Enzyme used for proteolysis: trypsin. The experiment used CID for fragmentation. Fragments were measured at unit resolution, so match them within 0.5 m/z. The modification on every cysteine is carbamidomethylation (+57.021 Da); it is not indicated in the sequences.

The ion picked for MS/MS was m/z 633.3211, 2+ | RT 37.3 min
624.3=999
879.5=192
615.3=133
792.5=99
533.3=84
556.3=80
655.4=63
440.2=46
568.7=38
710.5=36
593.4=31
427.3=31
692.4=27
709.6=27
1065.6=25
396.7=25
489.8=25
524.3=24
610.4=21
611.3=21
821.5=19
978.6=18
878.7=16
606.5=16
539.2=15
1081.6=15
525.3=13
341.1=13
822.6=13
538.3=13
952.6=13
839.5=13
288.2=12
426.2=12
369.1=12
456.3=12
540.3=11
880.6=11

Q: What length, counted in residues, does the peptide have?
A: Peptide length = 11 residues.

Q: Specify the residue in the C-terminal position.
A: Arginine [R].

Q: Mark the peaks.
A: 427.3 y3, 556.3 y4, 655.4 y5, 792.5 y6, 396.7 y6^2, 879.5 y7, 440.2 y7^2, 489.8 y8^2, 1065.6 y9, 533.3 y9^2, 611.3 b6, 710.5 b7, 839.5 b8, 1081.6 b10, 593.4 b6-H2O, 692.4 b7-H2O, 821.5 b8-H2O, 624.3 precursor-H2O^2, 822.6 b8-H2O isotope, 880.6 y7 isotope

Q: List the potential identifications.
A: EASVSHVEIER[Label:13C(6)15N(4)] [near certain]

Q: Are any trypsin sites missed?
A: No missed sites.

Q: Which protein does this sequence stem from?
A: Small ribosomal subunit protein uS3 (rpsC, A6QJ86), residues 48 to 58.